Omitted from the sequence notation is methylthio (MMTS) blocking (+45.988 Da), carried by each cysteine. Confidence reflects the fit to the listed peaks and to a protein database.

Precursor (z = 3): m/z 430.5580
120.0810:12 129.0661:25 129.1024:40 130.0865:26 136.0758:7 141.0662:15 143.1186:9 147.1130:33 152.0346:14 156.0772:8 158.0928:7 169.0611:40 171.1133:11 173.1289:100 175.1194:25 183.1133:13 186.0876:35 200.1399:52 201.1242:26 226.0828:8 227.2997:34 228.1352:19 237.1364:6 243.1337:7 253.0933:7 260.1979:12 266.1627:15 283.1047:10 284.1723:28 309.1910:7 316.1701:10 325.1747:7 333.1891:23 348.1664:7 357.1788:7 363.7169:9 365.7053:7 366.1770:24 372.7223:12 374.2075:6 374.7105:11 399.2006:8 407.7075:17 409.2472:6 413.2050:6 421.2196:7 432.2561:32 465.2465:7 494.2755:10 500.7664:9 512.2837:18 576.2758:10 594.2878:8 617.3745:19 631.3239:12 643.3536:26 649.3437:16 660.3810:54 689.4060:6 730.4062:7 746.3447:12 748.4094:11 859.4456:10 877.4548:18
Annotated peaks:
147.1130: y1 +K
284.1723: y2 +H
399.2006: y3 +D
512.2837: y4 +L
649.3437: y5 +H
325.1747: y5^2+
748.4094: y6 +V
374.7105: y6^2+
877.4548: y7 +E
186.0876: b2 +GQ
129.1024: y1-H2O
130.0865: y1-NH3
266.1627: y2-H2O
494.2755: y4-H2O
316.1701: y5-H2O^2+
730.4062: y6-H2O
365.7053: y6-H2O^2+
859.4456: y7-H2O
169.0611: b2-NH3
283.1047: b3-NH3
158.0928: a2
348.1664: EVH-H2O internal
357.1788: NIE internal
366.1770: EVH internal
465.2465: VHLD internal
Putative IDs:
* GQNIEVHLDHK [firm]
Modified residues: none | Chemical formula: C55H88N18O18 | Calculated mass: 1288.6524 Da | Mass error: -0.2 ppm | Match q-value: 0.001 | Observed mass: 1288.652 Da

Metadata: Species sampled: Arabidopsis thaliana. The digest was prepared with trypsin. Mass spectrometer: Orbitrap Exploris 480. Fragmentation method: HCD.